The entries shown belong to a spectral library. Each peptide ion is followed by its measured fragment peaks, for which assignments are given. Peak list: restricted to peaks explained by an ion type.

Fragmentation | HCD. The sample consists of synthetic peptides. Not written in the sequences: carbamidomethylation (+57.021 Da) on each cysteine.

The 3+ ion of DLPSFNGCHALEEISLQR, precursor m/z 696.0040
120.0804 1 immonium F
175.1186 1 y1
201.1227 23 a2
229.1173 6 b2
503.2898 3 y4
616.3751 2 y5
619.9669 79 y16(3+)
620.2994 100 y16(3+) isotope
706.8516 2 y12(2+)
745.4142 1 y6
763.8728 4 y13(2+)
837.4039 5 y14(2+)
874.4601 3 y7
880.9166 5 y15(2+)
881.4174 9 y15(2+) isotope
920.4419 2 y16-H2O(2+)
920.9397 3 y16-NH3(2+)
929.4468 32 y16(2+)
929.9459 47 y16(2+) isotope
987.5438 2 y8
1058.5815 1 y9
How sure: firm, 99%

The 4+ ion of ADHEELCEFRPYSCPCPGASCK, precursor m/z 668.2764
110.0714 13 immonium H
120.0808 6 immonium F
129.1024 16 y1-H2O
133.0431 27 immonium C(cam)
136.0759 9 immonium Y
147.1130 9 y1
155.0812 8 int PG
226.1189 10 int PGA
230.0956 17 int CP-CO
248.0697 4 int SC
258.0891 10 int CP
267.1097 9 int HE
306.1191 9 b3-H2O
307.1447 15 y2
310.1463 16 y6(2+)
313.1497 7 int PGAS
324.1298 23 b3
394.1743 14 y3
425.1797 4 a4
453.1714 16 b4
465.2111 8 y4
473.1806 5 int PGASC
522.2330 21 y5
564.2029 4 b5-H2O
582.2146 21 b5
601.2748 9 y6-H2O
619.2867 100 y6
644.2725 13 b10(2+)
695.2989 13 b6
774.3318 10 b12(2+)
779.3167 5 y7
808.8433 12 b13-H2O(2+)
817.8491 11 b13(2+)
843.8614 5 y14(2+)
855.3326 4 b7
876.3613 5 y8
888.8574 7 b14-H2O(2+)
897.8621 4 b14(2+)
898.3635 8 b14(2+) isotope
How sure: firm, 99%